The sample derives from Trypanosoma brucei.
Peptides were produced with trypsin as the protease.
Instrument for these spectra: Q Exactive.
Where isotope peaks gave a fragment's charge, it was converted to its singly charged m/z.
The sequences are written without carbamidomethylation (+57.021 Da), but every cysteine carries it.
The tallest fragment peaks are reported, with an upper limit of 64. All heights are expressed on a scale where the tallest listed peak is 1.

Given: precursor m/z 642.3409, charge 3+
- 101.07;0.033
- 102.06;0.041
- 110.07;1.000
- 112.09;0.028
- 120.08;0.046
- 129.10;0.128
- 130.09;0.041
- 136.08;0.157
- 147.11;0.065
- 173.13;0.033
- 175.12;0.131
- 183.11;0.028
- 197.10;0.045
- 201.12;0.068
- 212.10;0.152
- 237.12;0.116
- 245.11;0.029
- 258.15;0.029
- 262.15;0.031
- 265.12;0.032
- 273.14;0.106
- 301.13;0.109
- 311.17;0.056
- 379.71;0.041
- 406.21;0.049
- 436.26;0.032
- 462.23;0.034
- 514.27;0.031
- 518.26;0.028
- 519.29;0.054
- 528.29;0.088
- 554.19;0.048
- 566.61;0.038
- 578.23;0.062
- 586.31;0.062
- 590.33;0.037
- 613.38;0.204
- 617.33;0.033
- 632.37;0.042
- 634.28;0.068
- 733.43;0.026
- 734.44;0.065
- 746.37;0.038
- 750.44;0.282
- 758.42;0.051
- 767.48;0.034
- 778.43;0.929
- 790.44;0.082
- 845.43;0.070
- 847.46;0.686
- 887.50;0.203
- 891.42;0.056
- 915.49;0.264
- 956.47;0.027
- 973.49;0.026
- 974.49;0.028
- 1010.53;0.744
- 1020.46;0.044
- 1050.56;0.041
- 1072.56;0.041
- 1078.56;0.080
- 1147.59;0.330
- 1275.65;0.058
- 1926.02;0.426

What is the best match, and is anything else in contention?
1. GRVTNIHHYGGTILGSSR	almost certain

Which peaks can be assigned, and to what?
y(1)+ +R = 175.12; y(2)+ +S = 262.15; y(4)+ +GS = 406.21; y(5)+ +L = 519.29; y(6)+ +I = 632.37; y(7)+ +T = 733.43; y(8)+ +G = 790.44; y(9)+ +G = 847.46; y(10)+ +Y = 1010.53; y(11)+ +H = 1147.59; b(5)+ = 528.29; b(7)+ +IH = 778.43; b(8)+ +H = 915.49; b(9)+ +Y = 1078.56; b(2)-NH3+ = 197.10; b(12)-H2O+ = 1275.65; a(7)+ = 750.44; a(8)+ = 887.50; a(9)+ = 1050.56; internal VT-CO = 173.13; internal VT-H2O = 183.11; internal VT = 201.12; internal LGS = 258.15; internal HY-CO = 273.14; internal HY = 301.13; H immonium = 110.07; R-NH3 immonium = 112.09; Y immonium = 136.08

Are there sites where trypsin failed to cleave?
1: after R2.

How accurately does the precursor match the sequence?
The error is -1.0 ppm, given a calculated m/z of 642.3415.

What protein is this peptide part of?
ATP-dependent 6-phosphofructokinase (pfk, O15648), residues 156 to 173.